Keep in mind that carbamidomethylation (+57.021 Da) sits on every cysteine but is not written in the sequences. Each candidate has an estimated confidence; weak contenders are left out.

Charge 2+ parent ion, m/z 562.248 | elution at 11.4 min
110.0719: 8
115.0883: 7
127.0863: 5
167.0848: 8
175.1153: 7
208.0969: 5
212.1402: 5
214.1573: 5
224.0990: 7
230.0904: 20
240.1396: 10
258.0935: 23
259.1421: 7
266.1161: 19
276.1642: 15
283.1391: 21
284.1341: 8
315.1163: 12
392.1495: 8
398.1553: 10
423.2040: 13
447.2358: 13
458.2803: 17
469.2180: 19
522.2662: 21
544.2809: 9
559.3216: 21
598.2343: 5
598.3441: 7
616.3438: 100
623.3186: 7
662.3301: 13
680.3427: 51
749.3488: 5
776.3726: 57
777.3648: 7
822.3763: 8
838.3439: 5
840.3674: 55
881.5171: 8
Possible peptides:
1) EGPCGTVM(ox)TR (secure, 99%)
Calculated mass: 1122.4798 Da
Intensity explained: 61%
Bonds covered: 7 of 9
Species: Oryctolagus cuniculus
Observed mass: 1122.481 Da
Peak labels: 259.14 = y2-17; 266.12 = b3-18; 276.16 = y2; 423.20 = y3; 469.22 = y8^2; 522.27 = y4; 559.32 = y5-64; 616.34 = y6-64; 623.32 = y5; 662.33 = y6-18; 680.34 = y6; 776.37 = y7-64; 840.37 = y7

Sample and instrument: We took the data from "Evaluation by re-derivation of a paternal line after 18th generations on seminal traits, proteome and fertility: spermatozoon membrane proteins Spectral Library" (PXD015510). The sample under study is from Oryctolagus cuniculus cuniculus. Conditions of this sample: strain: paternal line R; material: spermatozoa. Protease used: trypsin. MS instrument: TripleTOF 5600.